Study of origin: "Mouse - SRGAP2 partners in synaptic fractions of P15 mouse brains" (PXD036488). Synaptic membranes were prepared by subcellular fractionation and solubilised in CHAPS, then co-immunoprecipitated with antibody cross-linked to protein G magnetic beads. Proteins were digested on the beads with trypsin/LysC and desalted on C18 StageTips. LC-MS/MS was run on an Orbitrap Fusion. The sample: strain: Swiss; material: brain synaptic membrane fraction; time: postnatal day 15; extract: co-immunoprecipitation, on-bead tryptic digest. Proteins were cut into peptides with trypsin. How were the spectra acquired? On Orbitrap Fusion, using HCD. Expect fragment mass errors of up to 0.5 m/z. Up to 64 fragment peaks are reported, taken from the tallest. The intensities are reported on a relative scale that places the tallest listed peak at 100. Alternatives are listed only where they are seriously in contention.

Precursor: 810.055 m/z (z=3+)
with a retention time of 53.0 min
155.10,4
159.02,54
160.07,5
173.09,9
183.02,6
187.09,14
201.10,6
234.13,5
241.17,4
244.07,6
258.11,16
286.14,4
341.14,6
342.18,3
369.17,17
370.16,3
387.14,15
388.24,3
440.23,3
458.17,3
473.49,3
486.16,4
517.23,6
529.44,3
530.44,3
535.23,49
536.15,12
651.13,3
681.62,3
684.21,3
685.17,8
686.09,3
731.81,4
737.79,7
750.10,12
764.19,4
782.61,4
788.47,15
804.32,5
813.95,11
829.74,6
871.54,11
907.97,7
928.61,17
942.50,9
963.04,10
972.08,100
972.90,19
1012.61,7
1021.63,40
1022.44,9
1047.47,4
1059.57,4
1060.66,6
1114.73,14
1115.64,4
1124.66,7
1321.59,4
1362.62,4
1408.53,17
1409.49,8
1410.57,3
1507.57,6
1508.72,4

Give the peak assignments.
y2 +SK (234.13), y5 +PGF (535.23), y9 (1047.47), y11 +WE (1362.62), y13++ +TY (813.95), y14++ +D (871.54), y15++ +N (928.61), y16++ +S (972.08), y17++ +V (1021.63), y18++ +W (1114.73), b2 +EA (201.10), b3 +W (387.14), b4 +V (486.16), y5-H2O (517.23), y16-H2O++ (963.04), y17-H2O++ (1012.61), b2-H2O (183.02), b3-H2O (369.17), a2 (173.09), imm W (159.02), b3-H2O isotope (370.16), b3 isotope (388.24), y5 isotope (536.15)

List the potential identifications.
{"EAWVSNDTYWELRKDPGFSK": "secure, 99%"}

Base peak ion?
That peak, m/z 972.08, is y16++: the last 16 residues (SNDTYWELRKDPGFSK), charge 2+.

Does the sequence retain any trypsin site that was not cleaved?
2: after R13 and K14.

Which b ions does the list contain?
b2, b3 and b4.

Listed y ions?
y2, y5, y9, y11, y13, y14, y15, y16, y17 and y18.